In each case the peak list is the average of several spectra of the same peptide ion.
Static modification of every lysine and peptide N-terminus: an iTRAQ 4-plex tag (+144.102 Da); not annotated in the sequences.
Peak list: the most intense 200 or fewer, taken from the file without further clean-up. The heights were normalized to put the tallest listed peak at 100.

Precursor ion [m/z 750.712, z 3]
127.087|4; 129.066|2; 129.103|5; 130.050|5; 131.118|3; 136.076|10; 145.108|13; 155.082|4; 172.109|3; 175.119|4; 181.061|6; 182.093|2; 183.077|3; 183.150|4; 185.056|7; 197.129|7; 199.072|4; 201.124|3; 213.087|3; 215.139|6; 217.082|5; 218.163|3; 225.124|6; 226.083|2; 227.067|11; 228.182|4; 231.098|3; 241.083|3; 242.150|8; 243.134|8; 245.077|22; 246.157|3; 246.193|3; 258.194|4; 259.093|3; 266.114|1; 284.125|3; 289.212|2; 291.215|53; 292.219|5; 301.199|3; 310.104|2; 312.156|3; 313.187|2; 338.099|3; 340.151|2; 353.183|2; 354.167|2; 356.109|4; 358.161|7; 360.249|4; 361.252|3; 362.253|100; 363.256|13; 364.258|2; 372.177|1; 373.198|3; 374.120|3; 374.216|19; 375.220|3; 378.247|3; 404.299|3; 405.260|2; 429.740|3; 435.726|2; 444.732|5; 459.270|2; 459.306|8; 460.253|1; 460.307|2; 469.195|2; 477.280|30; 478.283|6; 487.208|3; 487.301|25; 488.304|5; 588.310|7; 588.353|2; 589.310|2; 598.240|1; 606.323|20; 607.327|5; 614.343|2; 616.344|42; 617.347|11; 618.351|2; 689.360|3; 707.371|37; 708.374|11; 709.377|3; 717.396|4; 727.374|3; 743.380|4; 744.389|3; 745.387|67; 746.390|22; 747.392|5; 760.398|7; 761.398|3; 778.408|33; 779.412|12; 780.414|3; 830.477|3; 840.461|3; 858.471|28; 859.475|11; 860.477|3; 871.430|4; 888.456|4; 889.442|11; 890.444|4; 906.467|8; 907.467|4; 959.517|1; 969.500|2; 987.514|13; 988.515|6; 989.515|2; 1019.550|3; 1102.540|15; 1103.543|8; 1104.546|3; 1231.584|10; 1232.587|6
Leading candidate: TQLEELEDELQATEDAK (very high)
Mods: only the fixed ones; Formula: C89[13C]6H156N22[15N]2O38; Explained intensity: 86%; Cleavages seen: 16 of 16
Peaks accounted for: [(145.108, "whole tag"), (213.087, "TE-H2O internal"), (215.139, "LE-CO internal"), (217.082, "ED-CO internal"), (218.163, "a(1)"), (225.124, "LE-H2O internal"), (227.067, "ED-H2O internal"), (231.098, "TE internal"), (241.083, "EE-H2O internal"), (242.150, "QL internal"), (243.134, "LE internal"), (245.077, "ED internal"), (246.157, "b(1)"), (259.093, "EE internal"), (291.215, "y(1)"), (292.219, "y(1) M+1"), (313.187, "LQA internal"), (340.151, "LED-H2O internal"), (354.167, "LEE-H2O internal"), (356.109, "EDE-H2O internal"), (358.161, "LED internal"), (362.253, "y(2)"), (363.256, "y(2) M+1"), (364.258, "y(2) M+2"), (372.177, "LEE internal"), (374.120, "EDE internal"), (374.216, "b(2)"), (375.220, "b(2) M+1"), (444.732, "y(7)-H2O++"), (459.270, "y(3)-H2O"), (459.306, "a(3)"), (460.253, "y(3)-NH3"), (460.307, "a(3) M+1"), (477.280, "y(3)"), (478.283, "y(3) M+1"), (487.208, "ELED internal"), (487.301, "b(3)"), (488.304, "b(3) M+1"), (588.310, "y(4)-H2O"), (588.353, "a(4)"), (589.310, "y(4)-H2O M+1"), (606.323, "y(4)"), (607.327, "y(4) M+1"), (616.344, "b(4)"), (617.347, "b(4) M+1"), (618.351, "b(4) M+2"), (689.360, "y(5)-H2O"), (707.371, "y(5)"), (708.374, "y(5) M+1"), (709.377, "y(5) M+2"), (717.396, "a(5)"), (727.374, "b(5)-H2O"), (745.387, "b(5)"), (746.390, "b(5) M+1"), (747.392, "b(5) M+2"), (760.398, "y(6)-H2O"), (761.398, "y(6)-H2O M+1"), (778.408, "y(6)"), (779.412, "y(6) M+1"), (780.414, "y(6) M+2"), (830.477, "a(6)"), (840.461, "b(6)-H2O"), (858.471, "b(6)"), (859.475, "b(6) M+1"), (860.477, "b(6) M+2"), (888.456, "y(7)-H2O"), (889.442, "y(7)-NH3"), (890.444, "y(7)-NH3 M+1"), (906.467, "y(7)"), (907.467, "y(7) M+1"), (959.517, "a(7)"), (969.500, "b(7)-H2O"), (987.514, "b(7)"), (988.515, "b(7) M+1"), (989.515, "b(7) M+2"), (1019.550, "y(8)"), (1102.540, "b(8)"), (1103.543, "b(8) M+1"), (1104.546, "b(8) M+2"), (1231.584, "b(9)"), (1232.587, "b(9) M+1")]

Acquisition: Sample species: Plasmodium falciparum. Peptide fragmentation: HCD.